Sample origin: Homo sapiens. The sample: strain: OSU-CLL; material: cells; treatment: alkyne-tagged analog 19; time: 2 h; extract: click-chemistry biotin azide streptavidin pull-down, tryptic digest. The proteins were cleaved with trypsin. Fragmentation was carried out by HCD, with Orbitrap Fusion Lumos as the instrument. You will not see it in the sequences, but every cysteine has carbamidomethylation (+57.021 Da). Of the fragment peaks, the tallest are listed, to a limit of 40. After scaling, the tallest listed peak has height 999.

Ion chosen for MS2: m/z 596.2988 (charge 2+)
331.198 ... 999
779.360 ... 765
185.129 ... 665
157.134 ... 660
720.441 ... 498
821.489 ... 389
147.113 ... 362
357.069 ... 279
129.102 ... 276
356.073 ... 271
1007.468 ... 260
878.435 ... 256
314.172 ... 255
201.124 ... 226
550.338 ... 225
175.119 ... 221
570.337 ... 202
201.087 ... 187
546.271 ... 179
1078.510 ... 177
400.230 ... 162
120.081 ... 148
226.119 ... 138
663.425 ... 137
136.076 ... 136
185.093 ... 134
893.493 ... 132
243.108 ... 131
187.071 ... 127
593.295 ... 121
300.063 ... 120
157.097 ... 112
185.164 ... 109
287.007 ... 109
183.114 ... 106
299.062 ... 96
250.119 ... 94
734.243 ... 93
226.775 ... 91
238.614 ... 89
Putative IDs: {"LAEVGEFDPSK": 0.99}
Formula: C53H82N12O19; Calculated mass: 1190.5819 Da; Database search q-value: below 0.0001; From protein: Coiled-coil domain-containing protein 106 (CCDC106, Q9BWC9); Order not fixed by the main ion series: G5-E6, F7-D8, P9-S10
Ions assigned: {"y1": 147.113, "y3": 331.198, "y5": 593.295, "y7": 779.360, "y8": 878.435, "y9": 1007.468, "y10": 1078.510, "b2": 185.129, "b3": 314.172, "y1-H2O": 129.102, "a2": 157.134, "internal-VG": 157.097, "internal-PS": 185.093, "internal-GE": 187.071, "internal-AE": 201.087, "F immonium": 120.081}